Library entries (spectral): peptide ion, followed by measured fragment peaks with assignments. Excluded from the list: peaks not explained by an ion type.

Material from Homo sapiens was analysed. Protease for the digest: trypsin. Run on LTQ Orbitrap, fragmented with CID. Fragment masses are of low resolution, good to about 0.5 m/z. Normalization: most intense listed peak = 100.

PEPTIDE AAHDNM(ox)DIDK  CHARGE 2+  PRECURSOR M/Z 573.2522
(262.12 17) [y2 or b3-H2O]
(375.13 7) [y3]
(502.37 100) [y8++]
(564.22 30) [parent-H2O++]
(999.53 8) [b9]
Chance of being right: 90%